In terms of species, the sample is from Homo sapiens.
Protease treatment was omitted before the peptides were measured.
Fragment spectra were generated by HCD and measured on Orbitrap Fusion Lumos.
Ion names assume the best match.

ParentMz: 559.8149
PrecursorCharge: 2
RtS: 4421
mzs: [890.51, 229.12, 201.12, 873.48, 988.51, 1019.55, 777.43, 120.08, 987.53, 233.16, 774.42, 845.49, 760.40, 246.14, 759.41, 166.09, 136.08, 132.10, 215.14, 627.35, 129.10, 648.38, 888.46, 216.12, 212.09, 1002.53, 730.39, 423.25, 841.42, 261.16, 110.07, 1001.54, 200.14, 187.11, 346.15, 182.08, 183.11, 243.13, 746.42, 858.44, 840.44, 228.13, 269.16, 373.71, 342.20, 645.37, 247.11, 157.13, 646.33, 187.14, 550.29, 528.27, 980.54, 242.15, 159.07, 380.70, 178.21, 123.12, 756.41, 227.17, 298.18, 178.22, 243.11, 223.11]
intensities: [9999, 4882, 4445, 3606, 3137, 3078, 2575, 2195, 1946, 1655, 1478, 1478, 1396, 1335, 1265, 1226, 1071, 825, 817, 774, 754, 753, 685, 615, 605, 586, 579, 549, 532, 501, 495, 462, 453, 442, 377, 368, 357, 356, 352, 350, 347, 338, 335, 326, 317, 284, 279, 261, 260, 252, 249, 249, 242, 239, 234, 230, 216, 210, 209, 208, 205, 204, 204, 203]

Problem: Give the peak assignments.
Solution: imm. F at 120.08, y1 at 132.10, a2 at 201.12, int EL-CO at 215.14, y2-H2O at 228.13, b2 at 229.12, int EL at 243.13, y2 at 246.14, b3 at 342.20, y6-NH3^2 at 380.70, b5 at 627.35, y5 at 648.38, a6 at 746.42, b6-H2O at 756.41, y6-H2O at 759.41, y6-NH3 at 760.40, b6 at 774.42, y6 at 777.43, a7 at 845.49, b7 at 873.48, y7 at 890.51, b8 at 987.53, y8-H2O at 1001.54, y8-NH3 at 1002.53, y8 at 1019.55

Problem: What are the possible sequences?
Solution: VELERFVNL
Certainty: firm
Could also be: none

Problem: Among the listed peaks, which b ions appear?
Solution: b2, b3, b5, b6, b7 and b8.